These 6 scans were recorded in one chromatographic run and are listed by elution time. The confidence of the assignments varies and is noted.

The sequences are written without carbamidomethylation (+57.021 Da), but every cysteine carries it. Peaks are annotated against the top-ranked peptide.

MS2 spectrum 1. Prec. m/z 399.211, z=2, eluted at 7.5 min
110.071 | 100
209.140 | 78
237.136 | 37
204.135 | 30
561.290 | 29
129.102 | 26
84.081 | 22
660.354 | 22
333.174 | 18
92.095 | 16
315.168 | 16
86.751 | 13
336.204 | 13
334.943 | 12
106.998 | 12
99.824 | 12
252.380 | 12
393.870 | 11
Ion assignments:
204.135,y2
333.174,y3
561.290,y5
660.354,y6
237.136,b2
336.204,b3
129.102,y1-H2O
315.168,y3-H2O
209.140,a2
84.081,imm. K-NH3
110.071,imm. H
Call: HVVEEGK
Match probability: 85%
Theoretical neutral mass: 796.4079 Da
Share of listed intensity explained: 81%

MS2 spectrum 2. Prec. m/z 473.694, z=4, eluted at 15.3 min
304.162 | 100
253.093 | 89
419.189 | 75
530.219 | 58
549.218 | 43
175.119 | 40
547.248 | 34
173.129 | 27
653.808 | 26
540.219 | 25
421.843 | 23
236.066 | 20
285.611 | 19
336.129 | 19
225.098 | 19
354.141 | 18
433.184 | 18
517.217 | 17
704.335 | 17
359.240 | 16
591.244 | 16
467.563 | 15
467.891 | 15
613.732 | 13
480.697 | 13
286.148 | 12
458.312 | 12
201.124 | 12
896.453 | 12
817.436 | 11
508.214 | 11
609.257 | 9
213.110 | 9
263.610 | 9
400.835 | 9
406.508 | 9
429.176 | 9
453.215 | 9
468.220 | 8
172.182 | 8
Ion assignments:
175.119,y1
304.162,y2
419.189,y3
547.248,y4
253.093,b2
354.141,b3
549.218,b10 2+
286.148,y2-H2O
530.219,y4-NH3
336.129,b3-H2O
609.257,b6-H2O
540.219,b10-H2O 2+
613.732,b11-H2O 2+
225.098,a2
173.129,internal TV-CO
201.124,internal TV
Call: DHTVSSM(+15.99)HADM(+15.99)TQDER
Match probability: 98%
Theoretical neutral mass: 1890.7472 Da
Share of listed intensity explained: 64%

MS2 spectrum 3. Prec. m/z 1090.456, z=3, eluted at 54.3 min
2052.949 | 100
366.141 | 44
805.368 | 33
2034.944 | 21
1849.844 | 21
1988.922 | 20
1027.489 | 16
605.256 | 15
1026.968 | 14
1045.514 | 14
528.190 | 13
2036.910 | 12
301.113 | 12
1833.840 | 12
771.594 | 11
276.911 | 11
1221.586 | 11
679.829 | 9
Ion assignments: none made
Call: unassigned

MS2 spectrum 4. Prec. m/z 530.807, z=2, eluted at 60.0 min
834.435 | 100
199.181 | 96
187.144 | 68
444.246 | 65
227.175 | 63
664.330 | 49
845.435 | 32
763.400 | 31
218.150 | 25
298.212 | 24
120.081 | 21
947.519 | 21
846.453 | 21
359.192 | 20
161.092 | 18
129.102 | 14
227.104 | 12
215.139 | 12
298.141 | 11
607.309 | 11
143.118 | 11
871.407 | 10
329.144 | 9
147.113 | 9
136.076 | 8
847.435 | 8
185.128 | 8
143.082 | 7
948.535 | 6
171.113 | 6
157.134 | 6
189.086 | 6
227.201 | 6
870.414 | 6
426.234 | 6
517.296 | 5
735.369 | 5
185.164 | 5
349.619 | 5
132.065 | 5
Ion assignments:
147.113,y1
218.150,y2
444.246,y4
607.309,y5
664.330,y6
763.400,y7
834.435,y8
947.519,y9
227.175,b2
298.212,b3
129.102,y1-H2O
426.234,y4-H2O
199.181,a2
143.118,internal AV-CO
157.134,internal LA-CO
171.113,internal AV
185.128,internal LA
227.104,internal PE
298.141,internal PEA
136.076,imm. Y
Call: ILAVGYPEAK
Match probability: 99%
Theoretical neutral mass: 1059.5964 Da
Share of listed intensity explained: 68%

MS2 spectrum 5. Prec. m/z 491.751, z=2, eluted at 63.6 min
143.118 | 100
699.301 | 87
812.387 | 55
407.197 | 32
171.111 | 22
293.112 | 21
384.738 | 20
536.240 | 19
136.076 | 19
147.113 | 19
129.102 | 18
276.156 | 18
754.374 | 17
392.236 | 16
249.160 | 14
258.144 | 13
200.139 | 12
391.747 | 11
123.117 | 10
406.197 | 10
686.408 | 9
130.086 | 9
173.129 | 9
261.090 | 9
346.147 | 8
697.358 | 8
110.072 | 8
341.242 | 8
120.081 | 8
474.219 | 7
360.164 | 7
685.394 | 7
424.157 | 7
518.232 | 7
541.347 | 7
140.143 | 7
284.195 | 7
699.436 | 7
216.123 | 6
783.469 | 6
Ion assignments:
147.113,y1
276.156,y2
407.197,y3
536.240,y4
699.301,y5
812.387,y6
171.111,b2
284.195,b3
129.102,y1-H2O
130.086,y1-NH3
258.144,y2-H2O
518.232,y4-H2O
143.118,a2
261.090,internal EM
293.112,internal YE
406.197,internal IYE
424.157,internal YEM
136.076,imm. Y
Call: GLIYEMEK
Match probability: 98%
Theoretical neutral mass: 981.4841 Da
Share of listed intensity explained: 69%

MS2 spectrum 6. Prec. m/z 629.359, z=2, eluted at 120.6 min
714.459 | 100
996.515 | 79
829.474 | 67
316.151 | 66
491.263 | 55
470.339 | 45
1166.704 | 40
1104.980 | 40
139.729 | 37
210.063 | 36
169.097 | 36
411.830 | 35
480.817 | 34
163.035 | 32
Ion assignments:
470.339,y4
714.459,y6
829.474,y7
316.151,b3
Call: SDLLDPFPLLK
Match probability: 90%
Theoretical neutral mass: 1256.7016 Da
Share of listed intensity explained: 40%

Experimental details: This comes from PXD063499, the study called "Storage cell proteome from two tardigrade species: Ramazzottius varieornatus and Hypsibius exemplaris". Species in the dataset: Ramazzottius varieornatus and Hypsibius exemplaris. Sample conditions: material: storage cells; treatment: starved 48 h. Digest: trypsin. Instrument: Orbitrap Exploris 480; fragmentation: HCD.